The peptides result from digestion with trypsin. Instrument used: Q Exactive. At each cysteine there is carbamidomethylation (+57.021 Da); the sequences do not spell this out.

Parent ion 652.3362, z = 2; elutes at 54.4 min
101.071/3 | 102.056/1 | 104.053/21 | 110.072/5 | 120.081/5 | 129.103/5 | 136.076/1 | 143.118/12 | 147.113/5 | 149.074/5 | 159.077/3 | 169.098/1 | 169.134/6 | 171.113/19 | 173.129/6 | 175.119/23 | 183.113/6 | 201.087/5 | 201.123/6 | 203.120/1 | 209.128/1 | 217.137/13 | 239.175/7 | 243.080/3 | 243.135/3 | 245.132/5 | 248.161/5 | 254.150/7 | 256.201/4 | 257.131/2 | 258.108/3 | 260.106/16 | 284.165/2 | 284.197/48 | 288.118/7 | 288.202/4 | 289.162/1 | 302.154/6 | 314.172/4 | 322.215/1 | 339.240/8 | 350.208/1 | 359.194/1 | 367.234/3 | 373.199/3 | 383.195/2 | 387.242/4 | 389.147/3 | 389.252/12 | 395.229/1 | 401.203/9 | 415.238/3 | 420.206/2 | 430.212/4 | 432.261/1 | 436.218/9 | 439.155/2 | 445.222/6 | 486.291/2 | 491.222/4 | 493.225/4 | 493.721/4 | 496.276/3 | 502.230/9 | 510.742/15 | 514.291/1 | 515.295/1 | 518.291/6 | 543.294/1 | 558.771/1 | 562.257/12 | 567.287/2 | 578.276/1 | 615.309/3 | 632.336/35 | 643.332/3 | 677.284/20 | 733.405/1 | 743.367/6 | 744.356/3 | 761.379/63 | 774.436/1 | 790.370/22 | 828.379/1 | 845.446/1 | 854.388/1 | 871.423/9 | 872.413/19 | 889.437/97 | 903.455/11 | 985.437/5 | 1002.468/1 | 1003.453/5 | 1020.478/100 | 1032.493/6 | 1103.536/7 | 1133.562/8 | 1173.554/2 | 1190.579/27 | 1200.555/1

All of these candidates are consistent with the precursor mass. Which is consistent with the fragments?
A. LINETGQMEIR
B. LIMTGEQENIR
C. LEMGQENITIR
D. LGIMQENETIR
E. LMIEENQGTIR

Final answer: D, LGIMQENETIR.

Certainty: 99%
Fragment assignments: 175.119 (y(1)+) | 288.202 (y(2)+) | 389.252 (y(3)+) | 518.291 (y(4)+) | 632.336 (y(5)+) | 761.379 (y(6)+) | 889.437 (y(7)+) | 445.222 (y(7)++) | 1020.478 (y(8)+) | 510.742 (y(8)++) | 1133.562 (y(9)+) | 567.287 (y(9)++) | 1190.579 (y(10)+) | 171.113 (b(2)+) | 284.197 (b(3)+) | 415.238 (b(4)+) | 543.294 (b(5)+) | 615.309 (y(5)-NH3+) | 743.367 (y(6)-H2O+) | 744.356 (y(6)-NH3+) | 871.423 (y(7)-H2O+) | 872.413 (y(7)-NH3+) | 436.218 (y(7)-H2O++) | 1002.468 (y(8)-H2O+) | 1003.453 (y(8)-NH3+) | 502.230 (y(8)-NH3++) | 558.771 (y(9)-NH3++) | 1173.554 (y(10)-NH3+) | 143.118 (a(2)+) | 256.201 (a(3)+) | 387.242 (a(4)+) | 643.332 (prec-H2O++) | 217.137 (internal IM-CO) | 245.132 (internal IM) | 258.108 (internal QE) | 260.106 (internal MQ) | 302.154 (internal GIM) | 389.147 (internal MQE) | 430.212 (internal GIMQ) | 101.071 (imm(Q)) | 102.056 (imm(E)) | 104.053 (imm(M))